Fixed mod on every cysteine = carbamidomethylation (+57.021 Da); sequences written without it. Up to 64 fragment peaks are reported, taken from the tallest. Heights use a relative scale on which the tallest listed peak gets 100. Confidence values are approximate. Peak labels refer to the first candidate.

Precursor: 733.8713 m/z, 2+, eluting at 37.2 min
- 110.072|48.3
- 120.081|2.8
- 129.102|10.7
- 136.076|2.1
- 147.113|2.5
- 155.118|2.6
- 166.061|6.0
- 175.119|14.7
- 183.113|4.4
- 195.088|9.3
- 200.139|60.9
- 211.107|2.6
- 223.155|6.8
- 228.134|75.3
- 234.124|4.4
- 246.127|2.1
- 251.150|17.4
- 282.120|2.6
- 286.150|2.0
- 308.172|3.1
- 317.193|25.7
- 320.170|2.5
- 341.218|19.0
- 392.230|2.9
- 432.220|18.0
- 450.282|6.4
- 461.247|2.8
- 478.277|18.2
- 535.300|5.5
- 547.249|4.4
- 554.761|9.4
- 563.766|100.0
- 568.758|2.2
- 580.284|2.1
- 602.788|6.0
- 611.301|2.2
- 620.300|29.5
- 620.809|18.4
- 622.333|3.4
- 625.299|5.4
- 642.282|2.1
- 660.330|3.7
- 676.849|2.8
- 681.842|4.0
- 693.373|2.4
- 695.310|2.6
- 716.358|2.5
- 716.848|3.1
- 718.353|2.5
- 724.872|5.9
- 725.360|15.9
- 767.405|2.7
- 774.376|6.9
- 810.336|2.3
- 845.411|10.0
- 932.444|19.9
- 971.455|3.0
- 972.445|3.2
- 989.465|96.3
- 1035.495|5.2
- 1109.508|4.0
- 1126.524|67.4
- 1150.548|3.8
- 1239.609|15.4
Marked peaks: 175.119 y1 | 317.193 y3 | 432.220 y4 | 547.249 y5 | 660.330 y6 | 774.376 y7 | 845.411 y8 | 932.444 y9 | 989.465 y10 | 1126.524 y11 | 563.766 y11^2 | 1239.609 y12 | 676.849 y13^2 | 228.134 b2 | 341.218 b3 | 478.277 b4 | 535.300 b5 | 622.333 b6 | 693.373 b7 | 1150.548 b11 | 611.301 b12^2 | 971.455 y10-H2O | 972.445 y10-NH3 | 554.761 y11-H2O^2 | 211.107 b2-NH3 | 461.247 b4-NH3 | 602.788 b12-NH3^2 | 200.139 a2 | 450.282 a4 | 724.872 precursor-H2O^2 | 725.360 precursor-NH3^2 | 195.088 int. HG | 223.155 int. IH-CO | 251.150 int. IH | 282.120 int. HGS | 308.172 int. IHG | 110.072 immonium H
Possible sequences:
1) NIIHGSANLDDAAR (confidence 99%)
Modifications: none
Chemical formula: C60H99N21O22
Theoretical neutral mass: 1465.7274 Da
Share of listed intensity explained: 84%
Bonds covered: 13 of 13
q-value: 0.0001
Source protein: nucleoside-diphosphate kinase (GL50803_0011301, A8BMG9)
Organism: Giardia intestinalis

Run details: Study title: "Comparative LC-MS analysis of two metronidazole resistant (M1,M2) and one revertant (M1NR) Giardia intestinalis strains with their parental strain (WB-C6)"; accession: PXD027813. Taxonomy: Giardia lamblia ATCC 50803. Sample conditions: material: trophozoite cells; medium: TYI-S-33; strain: WB-C6; genotype: parental, metronidazole sensitive. The proteins were cleaved with trypsin. The instrument was Q Exactive Plus, and the fragmentation method was HCD.